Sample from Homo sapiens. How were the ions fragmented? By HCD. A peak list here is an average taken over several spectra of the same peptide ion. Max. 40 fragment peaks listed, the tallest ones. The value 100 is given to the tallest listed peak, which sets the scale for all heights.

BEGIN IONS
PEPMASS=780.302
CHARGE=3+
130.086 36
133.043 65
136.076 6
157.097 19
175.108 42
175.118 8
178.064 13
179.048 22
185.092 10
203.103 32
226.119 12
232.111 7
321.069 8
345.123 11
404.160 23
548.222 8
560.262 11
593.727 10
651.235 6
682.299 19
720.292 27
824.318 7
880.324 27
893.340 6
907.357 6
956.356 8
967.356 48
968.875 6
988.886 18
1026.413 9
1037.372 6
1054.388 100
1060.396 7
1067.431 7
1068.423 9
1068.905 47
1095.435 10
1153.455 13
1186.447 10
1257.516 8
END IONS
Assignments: 133.043 [immonium C(cam)], 136.076 [immonium Y], 175.108 [a2], 179.048 [y1], 185.092 [b2-H2O], 203.103 [b2], 226.119 [internal-PQ], 321.069 [internal-C[Carbamidomethyl]C[Carbamidomethyl]], 345.123 [b3-H2O], 404.160 [y3], 560.262 [y4], 593.727 [b9++], 682.299 [b5], 720.292 [y5], 880.324 [y6], 907.357 [y14++], 967.356 [y7], 988.886 [y15++], 1026.413 [b8], 1054.388 [y8], 1060.396 [y16-NH3++], 1068.905 [y16++], 1153.455 [y9], 1186.447 [b9]
Proposed peptide: TTC[Carbamidomethyl]YRPSC[Carbamidomethyl]C[Carbamidomethyl]VSSC[Carbamidomethyl]C[Carbamidomethyl]RPQC[Carbamidomethyl]
Confidence in the match: secure
Modifications: carbamidomethylation on C3, carbamidomethylation on C8, carbamidomethylation on C9, carbamidomethylation on C13, carbamidomethylation on C14 and carbamidomethylation on C18 | Backbone bonds with an ion: 13 of 17 | Order not shown by the fragments: P6-C8, P16-Q17